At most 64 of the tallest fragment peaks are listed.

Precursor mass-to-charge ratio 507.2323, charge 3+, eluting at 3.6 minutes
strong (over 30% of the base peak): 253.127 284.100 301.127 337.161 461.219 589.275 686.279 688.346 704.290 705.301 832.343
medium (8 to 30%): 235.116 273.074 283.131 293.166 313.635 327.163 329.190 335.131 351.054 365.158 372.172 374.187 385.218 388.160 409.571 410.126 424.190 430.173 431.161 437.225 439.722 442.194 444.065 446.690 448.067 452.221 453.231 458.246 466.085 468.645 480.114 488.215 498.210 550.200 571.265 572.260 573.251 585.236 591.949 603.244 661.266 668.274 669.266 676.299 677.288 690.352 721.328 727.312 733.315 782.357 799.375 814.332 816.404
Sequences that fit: {"YHSQSTQVQAHPH": "99%"}
Formula: C65H94N22O21
Theoretical neutral mass: 1518.6964 Da
Cleavages seen: 8 of 12
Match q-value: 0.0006
Measured neutral mass: 1518.675 Da
Order not shown by the fragments: Y1-H2, Q4-S5, A10-H11, P12-H13
Explained peaks: 589.275 (y(5)), 688.346 (y(6)), 253.127 (y(2)), 301.127 (b(2)), 704.290 (b(6)), 686.279 (b(6)-H2O), 832.343 (b(7)), 461.219 (y(4)), 603.244 (b(5)), 799.375 (y(7)-NH3), 498.210 (b(4)-H2O), 235.116 (y(2)-H2O), 572.260 (y(5)-NH3), 585.236 (b(5)-H2O), 814.332 (b(7)-H2O), 676.299 (a(6)), 372.172 (y(3)-H2O), 388.160 (b(3)), 816.404 (y(7))

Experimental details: Experimental condition: organism: Macaca fascicularis; material: sperm. The proteins underwent trypsin digestion. MS instrument: timsTOF Pro.